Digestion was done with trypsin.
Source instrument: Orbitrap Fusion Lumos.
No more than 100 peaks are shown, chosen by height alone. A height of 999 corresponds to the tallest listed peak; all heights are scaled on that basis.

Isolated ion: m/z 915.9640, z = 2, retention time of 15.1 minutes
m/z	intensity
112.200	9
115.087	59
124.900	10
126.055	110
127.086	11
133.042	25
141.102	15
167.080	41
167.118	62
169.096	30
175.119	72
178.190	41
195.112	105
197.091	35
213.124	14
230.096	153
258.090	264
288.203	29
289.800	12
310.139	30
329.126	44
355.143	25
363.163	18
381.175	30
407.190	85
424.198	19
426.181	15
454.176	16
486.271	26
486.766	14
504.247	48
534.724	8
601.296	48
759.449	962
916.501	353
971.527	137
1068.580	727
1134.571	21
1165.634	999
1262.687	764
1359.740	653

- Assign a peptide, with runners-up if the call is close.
  [Acetyl]-TAPC[Carbamidomethyl]PPPPPDPQFVLR
Conf.: 99%
Lower-ranked matches: none close

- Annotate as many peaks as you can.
  133.042 imm(C(cam)), 141.102 internal-AP-CO, 167.118 internal-PP-CO, 169.096 internal-AP, 175.119 y1, 195.112 internal-PP, 197.091 b2-H2O, 230.096 internal-PC[Carbamidomethyl]-CO, 258.090 internal-PC[Carbamidomethyl], 288.203 y2, 310.139 internal-PPD, 329.126 internal-APC[Carbamidomethyl], 355.143 internal-PC[Carbamidomethyl]P, 407.190 internal-PPPD, 426.181 internal-APC[Carbamidomethyl]P, 454.176 b4-H2O, 486.271 y8 2+, 504.247 internal-PPPPD, 601.296 internal-PPPPPD, 759.449 y6, 971.527 y8, 1068.580 y9, 1165.634 y10, 1262.687 y11, 1359.740 y12

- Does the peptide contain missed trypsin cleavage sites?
  No, none.

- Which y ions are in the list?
  y1, y2, y6, y8, y9, y10, y11 and y12.

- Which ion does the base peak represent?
  m/z 1165.634 is assigned as y10, that is, the last 10 residues (PPPDPQFVLR), charge 1+.